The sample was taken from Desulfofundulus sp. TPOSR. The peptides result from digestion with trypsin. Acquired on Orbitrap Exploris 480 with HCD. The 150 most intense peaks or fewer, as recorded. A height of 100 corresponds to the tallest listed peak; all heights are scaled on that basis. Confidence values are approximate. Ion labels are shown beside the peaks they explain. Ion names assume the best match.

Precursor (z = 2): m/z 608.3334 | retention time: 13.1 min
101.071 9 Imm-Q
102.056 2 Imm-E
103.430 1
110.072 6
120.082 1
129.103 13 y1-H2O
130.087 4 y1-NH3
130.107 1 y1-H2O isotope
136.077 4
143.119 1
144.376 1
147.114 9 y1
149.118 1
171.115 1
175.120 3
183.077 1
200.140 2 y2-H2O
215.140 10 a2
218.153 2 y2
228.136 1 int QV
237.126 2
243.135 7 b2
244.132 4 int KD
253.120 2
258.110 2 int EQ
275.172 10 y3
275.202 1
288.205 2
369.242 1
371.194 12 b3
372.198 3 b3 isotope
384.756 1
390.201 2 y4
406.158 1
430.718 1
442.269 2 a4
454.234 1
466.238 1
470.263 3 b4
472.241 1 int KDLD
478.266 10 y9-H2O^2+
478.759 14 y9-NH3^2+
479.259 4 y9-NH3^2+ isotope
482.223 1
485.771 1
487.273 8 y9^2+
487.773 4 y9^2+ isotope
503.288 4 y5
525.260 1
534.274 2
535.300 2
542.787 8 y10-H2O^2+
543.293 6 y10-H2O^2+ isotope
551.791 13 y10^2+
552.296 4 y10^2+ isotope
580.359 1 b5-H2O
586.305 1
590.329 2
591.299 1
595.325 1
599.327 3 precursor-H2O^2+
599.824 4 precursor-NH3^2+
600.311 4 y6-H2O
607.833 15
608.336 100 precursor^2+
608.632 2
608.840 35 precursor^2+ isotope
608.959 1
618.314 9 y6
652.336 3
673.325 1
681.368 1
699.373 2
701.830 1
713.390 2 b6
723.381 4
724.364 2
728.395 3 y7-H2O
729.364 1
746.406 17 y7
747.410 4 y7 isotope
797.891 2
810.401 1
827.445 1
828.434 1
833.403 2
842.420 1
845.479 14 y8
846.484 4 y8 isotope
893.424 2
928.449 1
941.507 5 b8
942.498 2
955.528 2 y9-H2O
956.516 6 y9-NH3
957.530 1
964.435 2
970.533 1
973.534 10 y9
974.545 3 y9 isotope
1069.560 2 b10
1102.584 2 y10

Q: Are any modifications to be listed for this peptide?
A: None.

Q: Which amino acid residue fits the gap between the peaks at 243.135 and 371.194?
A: The peaks are 128.059 apart, matching glutamine (Q) with residue mass 128.059.

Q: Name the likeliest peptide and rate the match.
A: LEQVKDLDGAK
ID confidence: firm

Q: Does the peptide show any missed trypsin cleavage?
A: n = 1; after K5.

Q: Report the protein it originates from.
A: Alanine--tRNA ligase (alaS, A0A1M6ID53, Desulfofundulus thermosubterraneus), residues 762 to 772.

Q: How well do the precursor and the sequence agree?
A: The mass error is +1.3 ppm, as the calculated m/z is 608.3326.